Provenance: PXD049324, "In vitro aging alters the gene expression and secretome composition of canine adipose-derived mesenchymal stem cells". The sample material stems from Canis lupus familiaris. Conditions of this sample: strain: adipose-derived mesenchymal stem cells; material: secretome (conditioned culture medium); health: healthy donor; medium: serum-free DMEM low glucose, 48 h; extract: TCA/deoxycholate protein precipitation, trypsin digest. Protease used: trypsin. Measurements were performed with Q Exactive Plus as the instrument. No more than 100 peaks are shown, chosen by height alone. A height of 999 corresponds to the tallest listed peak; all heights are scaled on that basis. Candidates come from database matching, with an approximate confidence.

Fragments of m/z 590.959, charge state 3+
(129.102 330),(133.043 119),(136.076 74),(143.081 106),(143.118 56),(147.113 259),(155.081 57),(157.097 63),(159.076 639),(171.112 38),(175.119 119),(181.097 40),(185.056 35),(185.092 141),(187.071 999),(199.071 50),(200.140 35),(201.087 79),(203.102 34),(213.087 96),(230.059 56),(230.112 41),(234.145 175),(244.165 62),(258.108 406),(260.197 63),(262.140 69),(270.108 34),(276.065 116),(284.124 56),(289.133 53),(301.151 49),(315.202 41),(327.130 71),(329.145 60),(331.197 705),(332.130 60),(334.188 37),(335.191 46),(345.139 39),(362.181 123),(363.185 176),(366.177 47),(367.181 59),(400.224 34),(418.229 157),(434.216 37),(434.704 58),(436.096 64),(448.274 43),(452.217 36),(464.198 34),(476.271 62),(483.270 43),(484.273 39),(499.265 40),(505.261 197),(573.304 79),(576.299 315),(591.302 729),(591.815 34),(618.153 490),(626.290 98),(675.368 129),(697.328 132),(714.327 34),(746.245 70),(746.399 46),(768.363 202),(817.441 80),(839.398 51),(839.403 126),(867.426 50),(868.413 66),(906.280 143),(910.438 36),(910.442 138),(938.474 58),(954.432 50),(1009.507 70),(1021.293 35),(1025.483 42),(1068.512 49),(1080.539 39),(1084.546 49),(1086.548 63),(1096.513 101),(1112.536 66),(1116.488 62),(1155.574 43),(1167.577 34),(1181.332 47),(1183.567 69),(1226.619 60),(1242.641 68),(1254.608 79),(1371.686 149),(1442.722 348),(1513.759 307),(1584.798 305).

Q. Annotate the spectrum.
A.
y1-H2O	129.102
int AA	143.081
int AV-CO	143.118
y1	147.113
int PG	155.081
y3-H2O(2+)	157.097
a2	159.076
int AV	171.112
int SP	185.092
b2	187.071
int EA	201.087
a3	230.112
y2	234.145
b3	258.108
int PGD	270.108
a4	301.151
b4	329.145
y3	331.197
y4	418.229
y5	505.261
y6	576.299
y7	675.368
y8	746.399
y9	817.441
b9	839.403
b10	954.432
y12	1086.548
y13	1242.641
y14	1371.686
y15	1442.722
y16	1513.759
y17	1584.798

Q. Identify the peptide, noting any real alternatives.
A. GEAAAERPGDAAVASSPSK
How sure: 99%
Other contenders: nothing close

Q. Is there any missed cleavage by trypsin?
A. Count: 0.

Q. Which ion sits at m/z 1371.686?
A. The peak at m/z 1371.686 comes from y14, that is, the last 14 residues (ERPGDAAVASSPSK), charge 1+.